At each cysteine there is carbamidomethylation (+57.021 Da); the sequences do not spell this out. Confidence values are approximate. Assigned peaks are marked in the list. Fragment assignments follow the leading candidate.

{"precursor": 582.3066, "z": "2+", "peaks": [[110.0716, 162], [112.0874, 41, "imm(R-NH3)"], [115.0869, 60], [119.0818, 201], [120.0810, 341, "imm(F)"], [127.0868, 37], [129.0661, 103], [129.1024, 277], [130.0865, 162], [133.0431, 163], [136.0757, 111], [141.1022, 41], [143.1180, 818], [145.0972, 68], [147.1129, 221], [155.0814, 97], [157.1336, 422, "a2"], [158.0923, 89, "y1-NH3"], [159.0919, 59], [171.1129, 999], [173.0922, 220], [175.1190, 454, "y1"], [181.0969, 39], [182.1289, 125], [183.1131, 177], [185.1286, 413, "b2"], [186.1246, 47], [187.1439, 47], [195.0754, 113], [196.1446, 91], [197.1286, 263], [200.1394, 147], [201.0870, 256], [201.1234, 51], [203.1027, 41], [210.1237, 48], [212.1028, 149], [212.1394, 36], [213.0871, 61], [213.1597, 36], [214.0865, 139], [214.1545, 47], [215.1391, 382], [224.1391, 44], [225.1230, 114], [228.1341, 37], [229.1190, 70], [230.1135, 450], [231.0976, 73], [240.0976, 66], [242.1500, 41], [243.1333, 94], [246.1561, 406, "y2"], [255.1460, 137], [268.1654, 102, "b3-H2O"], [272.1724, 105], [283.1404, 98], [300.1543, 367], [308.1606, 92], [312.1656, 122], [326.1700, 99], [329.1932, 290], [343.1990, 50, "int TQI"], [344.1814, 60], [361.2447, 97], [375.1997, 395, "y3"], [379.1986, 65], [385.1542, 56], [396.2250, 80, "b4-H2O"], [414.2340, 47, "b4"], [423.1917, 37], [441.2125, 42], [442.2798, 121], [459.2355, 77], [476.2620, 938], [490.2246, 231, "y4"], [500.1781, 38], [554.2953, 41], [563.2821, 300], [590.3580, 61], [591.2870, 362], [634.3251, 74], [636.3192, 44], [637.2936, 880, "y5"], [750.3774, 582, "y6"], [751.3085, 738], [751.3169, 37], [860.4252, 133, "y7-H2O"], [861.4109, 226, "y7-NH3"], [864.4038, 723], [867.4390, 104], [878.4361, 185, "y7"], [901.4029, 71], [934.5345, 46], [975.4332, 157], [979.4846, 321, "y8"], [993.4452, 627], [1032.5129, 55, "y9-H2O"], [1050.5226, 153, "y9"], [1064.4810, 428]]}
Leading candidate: LATQIFDEAR 99%
Modifications: none; Chemical formula: C51H82N14O17; Calculated mass: 1162.5982 Da; Share of listed intensity explained: 29%; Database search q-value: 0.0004; Measured neutral mass: 1162.599 Da; Cleavage: one end was not made by the enzyme; Stretches of unproven order: none

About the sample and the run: Organisms in this study: Spodoptera frugiperda and Trichoplusia ni. Experimental condition: strain: Sf21; material: cells; extract: tryptic peptides, high pH reversed-phase prefractionated; method: MaxQuant Andromeda peak list, HCD FTMS. The peptides come from proteins digested with trypsin. Fragment m/z values are singly charged equivalents where a charge could be assigned, and as recorded otherwise.